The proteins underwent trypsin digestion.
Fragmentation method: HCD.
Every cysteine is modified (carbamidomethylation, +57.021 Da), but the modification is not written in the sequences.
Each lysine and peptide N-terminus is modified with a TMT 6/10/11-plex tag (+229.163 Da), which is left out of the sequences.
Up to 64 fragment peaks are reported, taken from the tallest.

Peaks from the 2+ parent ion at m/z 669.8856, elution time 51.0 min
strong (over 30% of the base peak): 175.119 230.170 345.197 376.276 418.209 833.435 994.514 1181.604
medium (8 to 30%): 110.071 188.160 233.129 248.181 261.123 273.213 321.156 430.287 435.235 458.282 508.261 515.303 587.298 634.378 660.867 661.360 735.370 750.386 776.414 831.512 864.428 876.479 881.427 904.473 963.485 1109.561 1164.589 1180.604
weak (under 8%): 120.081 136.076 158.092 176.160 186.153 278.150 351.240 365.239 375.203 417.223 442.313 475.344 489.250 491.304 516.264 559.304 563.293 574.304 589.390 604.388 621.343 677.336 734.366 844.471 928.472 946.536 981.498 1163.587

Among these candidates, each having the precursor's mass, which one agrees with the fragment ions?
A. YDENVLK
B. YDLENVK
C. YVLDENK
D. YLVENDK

Candidate B. A count of matched b and y ions gives 5 for A, 10 for B, 3 for C and 4 for D.

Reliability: 0.99
Assigned peaks: 230.170: whole tag, 376.276: y1, 508.261: b2, 963.485: b6, 864.428: b5, 750.386: b4, 831.512: y5, 589.390: y3, 621.343: b3, 365.239: a1, 946.536: y6, 136.076: Y immonium, 475.344: y2